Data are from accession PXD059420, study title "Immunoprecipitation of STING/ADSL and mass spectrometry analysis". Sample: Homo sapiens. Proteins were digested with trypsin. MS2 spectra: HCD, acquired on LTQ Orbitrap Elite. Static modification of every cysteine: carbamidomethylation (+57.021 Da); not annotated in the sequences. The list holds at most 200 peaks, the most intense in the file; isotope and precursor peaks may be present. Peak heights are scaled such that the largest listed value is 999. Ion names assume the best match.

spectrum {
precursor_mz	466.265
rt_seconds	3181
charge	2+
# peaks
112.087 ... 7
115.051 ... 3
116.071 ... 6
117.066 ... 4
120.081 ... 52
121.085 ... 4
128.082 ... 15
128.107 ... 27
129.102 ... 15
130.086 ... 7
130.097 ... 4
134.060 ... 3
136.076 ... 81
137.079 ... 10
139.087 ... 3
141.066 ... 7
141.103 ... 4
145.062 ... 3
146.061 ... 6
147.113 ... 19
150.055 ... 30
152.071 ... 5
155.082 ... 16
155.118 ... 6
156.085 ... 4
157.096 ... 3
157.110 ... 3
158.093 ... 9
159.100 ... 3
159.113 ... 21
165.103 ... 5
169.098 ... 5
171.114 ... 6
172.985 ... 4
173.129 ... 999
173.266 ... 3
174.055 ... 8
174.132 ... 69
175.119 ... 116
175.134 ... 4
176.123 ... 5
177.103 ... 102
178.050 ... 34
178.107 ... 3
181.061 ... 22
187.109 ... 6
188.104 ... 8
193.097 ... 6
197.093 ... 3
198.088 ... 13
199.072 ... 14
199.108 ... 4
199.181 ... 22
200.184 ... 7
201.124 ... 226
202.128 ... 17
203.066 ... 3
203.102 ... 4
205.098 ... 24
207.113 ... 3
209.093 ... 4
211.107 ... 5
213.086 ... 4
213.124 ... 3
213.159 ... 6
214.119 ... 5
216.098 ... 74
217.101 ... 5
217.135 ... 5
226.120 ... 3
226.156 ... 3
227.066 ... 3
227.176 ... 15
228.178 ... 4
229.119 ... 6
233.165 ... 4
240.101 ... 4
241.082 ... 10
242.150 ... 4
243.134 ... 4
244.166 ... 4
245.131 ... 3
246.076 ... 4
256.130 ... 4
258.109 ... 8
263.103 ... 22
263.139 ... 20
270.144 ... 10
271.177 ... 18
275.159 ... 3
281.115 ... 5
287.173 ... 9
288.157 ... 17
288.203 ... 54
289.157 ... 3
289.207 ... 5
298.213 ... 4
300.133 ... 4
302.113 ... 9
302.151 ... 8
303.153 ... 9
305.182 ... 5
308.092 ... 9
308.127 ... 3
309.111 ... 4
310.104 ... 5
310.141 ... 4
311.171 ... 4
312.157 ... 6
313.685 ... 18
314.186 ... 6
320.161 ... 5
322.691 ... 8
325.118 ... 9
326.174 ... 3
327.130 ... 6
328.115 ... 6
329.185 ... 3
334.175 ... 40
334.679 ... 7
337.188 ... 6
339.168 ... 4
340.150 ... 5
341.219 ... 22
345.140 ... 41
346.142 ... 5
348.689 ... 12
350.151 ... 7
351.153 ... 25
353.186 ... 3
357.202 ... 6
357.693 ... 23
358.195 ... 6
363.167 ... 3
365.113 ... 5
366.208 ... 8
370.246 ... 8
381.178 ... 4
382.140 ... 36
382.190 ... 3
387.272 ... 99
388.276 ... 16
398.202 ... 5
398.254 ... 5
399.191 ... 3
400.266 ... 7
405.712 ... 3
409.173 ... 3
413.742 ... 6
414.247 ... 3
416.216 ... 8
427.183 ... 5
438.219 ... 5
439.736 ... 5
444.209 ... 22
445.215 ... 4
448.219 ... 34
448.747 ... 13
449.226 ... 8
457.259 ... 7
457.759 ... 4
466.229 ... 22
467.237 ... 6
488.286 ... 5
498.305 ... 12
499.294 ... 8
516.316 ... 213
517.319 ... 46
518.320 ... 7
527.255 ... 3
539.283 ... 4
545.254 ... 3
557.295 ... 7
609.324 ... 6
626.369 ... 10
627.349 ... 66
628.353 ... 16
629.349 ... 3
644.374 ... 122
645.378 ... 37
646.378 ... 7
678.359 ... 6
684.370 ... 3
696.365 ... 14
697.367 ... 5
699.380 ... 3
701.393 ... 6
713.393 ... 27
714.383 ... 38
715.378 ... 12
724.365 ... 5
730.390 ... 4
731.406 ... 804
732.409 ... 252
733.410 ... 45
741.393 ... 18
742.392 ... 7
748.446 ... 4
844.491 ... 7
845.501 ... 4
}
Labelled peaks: 175.119: y1, 288.203: y2, 387.272: y3, 516.316: y4, 644.374: y5, 322.691: y5^2+, 731.406: y6, 366.208: y6^2+, 844.491: y7, 201.124: b2, 288.157: b3, 416.216: b4, 545.254: b5, 157.110: y1-H2O, 158.093: y1-NH3, 271.177: y2-NH3, 370.246: y3-NH3, 498.305: y4-H2O, 626.369: y5-H2O, 627.349: y5-NH3, 313.685: y5-H2O^2+, 713.393: y6-H2O, 714.383: y6-NH3, 357.202: y6-H2O^2+, 357.693: y6-NH3^2+, 413.742: y7-H2O^2+, 270.144: b3-H2O, 398.202: b4-H2O, 399.191: b4-NH3, 173.129: a2, 457.259: prec-H2O^2+, 188.104: internal-SQ-CO, 198.088: internal-SQ-H2O, 211.107: internal-EV-H2O, 213.159: internal-VL, 216.098: internal-SQ, 229.119: internal-EV, 240.101: internal-QE-H2O, 258.109: internal-QE, 311.171: internal-LSQ-H2O, 327.130: internal-SQE-H2O, 329.185: internal-LSQ, 345.140: internal-SQE, 444.209: internal-SQEV, 112.087: R-NH3 immonium, 174.132: a2 isotope, 175.134: a2 2nd isotope, 176.123: y1 isotope, 202.128: b2 isotope, 217.101: internal-SQ isotope, 289.157: b3 isotope, 289.207: y2 isotope, 314.186: y5-H2O^2+ isotope, 346.142: internal-SQE isotope, 358.195: y6-NH3^2+ isotope, 388.276: y3 isotope, 414.247: y7-H2O^2+ isotope, 445.215: internal-SQEV isotope, 457.759: prec-H2O^2+ isotope, 517.319: y4 isotope, 518.320: y4 2nd isotope, 628.353: y5-NH3 isotope, 645.378: y5 isotope, 646.378: y5 2nd isotope, 732.409: y6 isotope, 733.410: y6 2nd isotope, 845.501: y7 isotope
Matches:
1. SLSQEVLR [99%]
Mods: none; Monoisotopic mass: 930.5134 Da; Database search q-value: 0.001; From protein: Stimulator of interferon genes protein (STING1, Q86WV6); Precursor neutral mass: 930.515 Da; Order taken from the database: none